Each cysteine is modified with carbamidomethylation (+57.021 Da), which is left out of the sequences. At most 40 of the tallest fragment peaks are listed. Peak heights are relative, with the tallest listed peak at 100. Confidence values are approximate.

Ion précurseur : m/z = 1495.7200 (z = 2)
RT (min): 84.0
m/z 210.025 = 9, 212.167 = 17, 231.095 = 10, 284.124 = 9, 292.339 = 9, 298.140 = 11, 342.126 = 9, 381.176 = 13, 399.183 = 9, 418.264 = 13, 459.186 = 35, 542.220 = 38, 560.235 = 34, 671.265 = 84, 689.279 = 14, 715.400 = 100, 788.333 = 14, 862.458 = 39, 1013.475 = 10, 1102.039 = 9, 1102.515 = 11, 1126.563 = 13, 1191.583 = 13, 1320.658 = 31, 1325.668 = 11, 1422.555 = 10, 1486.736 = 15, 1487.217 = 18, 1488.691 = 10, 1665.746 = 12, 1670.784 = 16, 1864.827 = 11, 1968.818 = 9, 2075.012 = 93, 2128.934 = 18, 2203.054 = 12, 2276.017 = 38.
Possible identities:
  (-17.03)-QFAETEVKPLAQETDETEVFPAETVAK (confidence 90%)
Mods: cyclisation to pyroglutamate on the N-terminus
Chemical formula: C133H204N30O48
Monoisotopic mass: 2989.4444 Da
Precursor mass error: -6.3 ppm
Matched intensity: 79%
Cleavages seen: 12 of 26
Neutral mass: 2989.425 Da
Explained peaks: internal ET 231.10 | internal PAE 298.14 | internal PAET 399.18 | y4 418.26 | b4 459.19 | b5-H2O 542.22 | b5 560.24 | b6-H2O 671.27 | b6 689.28 | y7 715.40 | b7 788.33 | y8 862.46 | b9 1013.48 | y20++ 1102.04 | b10 1126.56 | y12 1320.66 | b12 1325.67 | precursor-H2O++ 1486.74 | precursor-NH3++ 1487.22 | b15 1670.78 | y19 2075.01 | b20 2276.02

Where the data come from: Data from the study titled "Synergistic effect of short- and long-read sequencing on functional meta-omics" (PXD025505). The sample: organism: human gut metagenome; material: feces; clinical group: healthy; extract: protein fraction from sequential DNA/RNA/protein extraction, in-gel tryptic digest. Enzymatic digestion was performed using trypsin. Measured on Q Exactive HF.